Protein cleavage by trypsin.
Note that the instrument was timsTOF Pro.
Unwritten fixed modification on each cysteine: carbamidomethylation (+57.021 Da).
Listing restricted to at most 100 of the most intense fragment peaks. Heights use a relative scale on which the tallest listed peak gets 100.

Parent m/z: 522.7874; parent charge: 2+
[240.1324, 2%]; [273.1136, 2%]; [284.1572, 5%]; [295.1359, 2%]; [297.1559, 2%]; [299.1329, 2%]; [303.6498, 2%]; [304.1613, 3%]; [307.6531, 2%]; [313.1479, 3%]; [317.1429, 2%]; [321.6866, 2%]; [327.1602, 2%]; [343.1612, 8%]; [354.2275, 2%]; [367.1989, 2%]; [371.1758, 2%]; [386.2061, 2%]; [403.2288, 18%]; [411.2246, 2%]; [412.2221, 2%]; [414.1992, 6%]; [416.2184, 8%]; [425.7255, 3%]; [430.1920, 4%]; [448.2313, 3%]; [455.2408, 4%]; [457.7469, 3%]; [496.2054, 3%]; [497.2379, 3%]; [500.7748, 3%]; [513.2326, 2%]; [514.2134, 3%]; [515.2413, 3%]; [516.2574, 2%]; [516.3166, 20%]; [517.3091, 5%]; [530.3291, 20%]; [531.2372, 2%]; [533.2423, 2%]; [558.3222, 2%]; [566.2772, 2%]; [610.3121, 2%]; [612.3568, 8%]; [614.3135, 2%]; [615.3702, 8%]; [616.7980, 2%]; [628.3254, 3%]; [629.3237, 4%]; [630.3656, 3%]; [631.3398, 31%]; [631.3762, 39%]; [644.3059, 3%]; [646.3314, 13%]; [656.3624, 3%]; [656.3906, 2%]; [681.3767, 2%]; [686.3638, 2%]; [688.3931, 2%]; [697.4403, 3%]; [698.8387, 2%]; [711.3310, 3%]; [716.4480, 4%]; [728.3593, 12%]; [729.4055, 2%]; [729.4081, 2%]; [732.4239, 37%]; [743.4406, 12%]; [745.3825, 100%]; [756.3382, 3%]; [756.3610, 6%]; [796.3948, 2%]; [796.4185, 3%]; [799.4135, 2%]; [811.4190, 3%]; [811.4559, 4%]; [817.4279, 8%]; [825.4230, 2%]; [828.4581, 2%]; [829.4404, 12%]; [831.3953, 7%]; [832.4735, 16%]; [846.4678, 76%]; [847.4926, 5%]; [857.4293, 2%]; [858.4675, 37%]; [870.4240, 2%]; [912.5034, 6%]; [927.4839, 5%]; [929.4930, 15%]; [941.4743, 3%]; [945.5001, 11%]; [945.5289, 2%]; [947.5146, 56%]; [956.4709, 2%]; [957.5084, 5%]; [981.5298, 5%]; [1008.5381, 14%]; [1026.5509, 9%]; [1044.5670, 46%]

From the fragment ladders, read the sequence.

The precursor's neutral mass is 1043.560 Da, given m/z 522.7874 and charge 2+.

y ladder (C-terminus first), start = water + proton (19.018):
y2 304.1613: +285.1435 = tentatively E + R, or V + W, order unknown
y4 530.3291: +226.1678 = a gap consistent with L/I + L/I
y5 631.3762: +101.0471 = T
y6 732.4239: +101.0477 = T
y7 846.4678: +114.0439 = N
y8 947.5146: +101.0468 = T
Step from the last y ion to MH+: 97.05 = P

In the b series, reading runs from the N-terminus and begins at a proton (1.007):
b? 313.1479: +312.1406 = a gap of unknown composition
b? 414.1992: +101.0513 = T
b? 515.2413: +101.0421 = T
b? 628.3254: +113.0841 = L/I
The gap from the last b ion to the whole peptide (MH+, less water) is 398.23, which corresponds to a gap of unknown composition

b 628.3254 plus y 304.1613 differs from the neutral mass plus two protons by 113.09 = L/I

Reading, N- to C-terminus: PTNTTLL[gap 285.1435] (unresolved stretches are given as masses). Any L could be I.

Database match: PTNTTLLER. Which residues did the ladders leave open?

285.1435 = ER (calculated 285.144)
The whole peptide comes to 1043.561 Da, against 1043.560 measured.

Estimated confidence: 99%
Annotated peaks: 295.1359 -> b3-H2O; 299.1329 -> int. TNT-H2O; 304.1613 -> y2; 313.1479 -> b3; 317.1429 -> int. TNT; 386.2061 -> a4; 414.1992 -> b4; 497.2379 -> b5-H2O; 515.2413 -> b5; 530.3291 -> y4; 628.3254 -> b6; 631.3762 -> y5; 732.4239 -> y6; 828.4581 -> y7-H2O; 829.4404 -> y7-NH3; 846.4678 -> y7; 947.5146 -> y8; 1044.5670 -> p